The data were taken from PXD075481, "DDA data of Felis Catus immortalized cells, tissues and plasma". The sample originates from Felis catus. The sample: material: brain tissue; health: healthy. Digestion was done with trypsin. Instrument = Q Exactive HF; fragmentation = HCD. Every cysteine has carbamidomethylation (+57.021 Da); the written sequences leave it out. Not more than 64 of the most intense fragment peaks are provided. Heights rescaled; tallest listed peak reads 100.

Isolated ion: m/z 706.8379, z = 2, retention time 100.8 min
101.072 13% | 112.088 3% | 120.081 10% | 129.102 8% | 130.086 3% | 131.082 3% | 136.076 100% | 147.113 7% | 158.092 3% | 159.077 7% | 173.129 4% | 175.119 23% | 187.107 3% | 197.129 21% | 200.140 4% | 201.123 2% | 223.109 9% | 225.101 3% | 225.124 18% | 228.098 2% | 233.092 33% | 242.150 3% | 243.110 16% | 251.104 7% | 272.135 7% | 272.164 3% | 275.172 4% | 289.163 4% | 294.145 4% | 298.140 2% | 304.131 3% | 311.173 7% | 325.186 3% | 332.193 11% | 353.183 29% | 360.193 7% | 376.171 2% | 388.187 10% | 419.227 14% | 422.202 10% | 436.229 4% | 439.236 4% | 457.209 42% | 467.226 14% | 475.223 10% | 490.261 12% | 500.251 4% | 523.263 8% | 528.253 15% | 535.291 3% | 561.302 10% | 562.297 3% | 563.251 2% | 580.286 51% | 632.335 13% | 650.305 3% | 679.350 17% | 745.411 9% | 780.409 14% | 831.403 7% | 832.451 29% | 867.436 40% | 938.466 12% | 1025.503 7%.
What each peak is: 175.119 y1, 289.163 y2, 436.229 y3, 523.263 y4, 580.286 y5, 679.350 y6, 780.409 y7, 867.436 y8, 938.466 y9, 1025.503 y10, 225.124 b2, 388.187 b3, 475.223 b4, 158.092 y1-NH3, 272.135 y2-NH3, 457.209 b4-H2O, 528.253 b5-H2O, 197.129 a2, 360.193 a3, 131.082 SA-CO internal, 159.077 SA internal, 173.129 TV-CO internal, 201.123 TV internal, 223.109 YS-CO internal, 233.092 YS-H2O internal, 251.104 YS internal, 101.072 immonium Q, 112.088 immonium R-NH3, 120.081 immonium F, 136.076 immonium Y
Rank 1: [Gln->pyro-Glu]-QLYSASTVGSFNR
Probability: 0.99
Modifications: cyclisation to pyroglutamate on the N-terminus; Chemical formula: C62H93N17O21; Precursor mass error: -8.5 ppm; Explained intensity: 67%; Bonds covered: 11 of 12; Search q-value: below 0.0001; Source protein: A-type potassium channel modulatory protein DPP6 (DPP6, A0ABI7VU36); Residues: 513-525; Protein's organism: Felis catus; Precursor neutral mass: 1411.661 Da